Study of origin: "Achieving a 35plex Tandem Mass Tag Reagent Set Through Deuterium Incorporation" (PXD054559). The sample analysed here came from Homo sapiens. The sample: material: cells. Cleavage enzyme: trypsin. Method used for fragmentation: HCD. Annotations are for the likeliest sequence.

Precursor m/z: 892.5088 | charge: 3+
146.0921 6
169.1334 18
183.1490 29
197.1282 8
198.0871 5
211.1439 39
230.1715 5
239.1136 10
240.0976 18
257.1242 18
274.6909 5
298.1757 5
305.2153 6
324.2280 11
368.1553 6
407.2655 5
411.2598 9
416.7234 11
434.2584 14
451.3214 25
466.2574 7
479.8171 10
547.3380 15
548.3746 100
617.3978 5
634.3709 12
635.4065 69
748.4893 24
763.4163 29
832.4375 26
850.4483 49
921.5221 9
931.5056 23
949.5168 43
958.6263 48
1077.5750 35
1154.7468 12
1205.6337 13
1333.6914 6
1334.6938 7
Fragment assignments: PV-CO internal (169.1334); PL-CO internal (183.1490); PV internal (197.1282); PL internal (211.1439); QQ internal (257.1242); y2²⁺ (274.6909); TPV internal (298.1757); intact tag (305.2153); PLI internal (324.2280); PVPL internal (407.2655); PLIS internal (411.2598); b1 (434.2584); y1 (451.3214); y6²⁺ (479.8171); b2 (547.3380); y2 (548.3746); y3-H2O (617.3978); b3 (634.3709); y3 (635.4065); y4 (748.4893); b4 (763.4163); b5-H2O (832.4375); b5 (850.4483); a6 (921.5221); b6-H2O (931.5056); b6 (949.5168); y6 (958.6263); b7 (1077.5750); y8 (1154.7468); b8 (1205.6337); b9 (1333.6914); b9 M+1 (1334.6938)
Sequence: (tmtpro)-ELSESVQQQSTPVPLISPK(tmtpro), 99%
Modifications: a TMTpro tag on the N-terminus and a TMTpro tag on K19; Calculated mass: 2674.5038 Da; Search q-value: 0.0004; Organism: Homo sapiens; Neutral mass: 2674.505 Da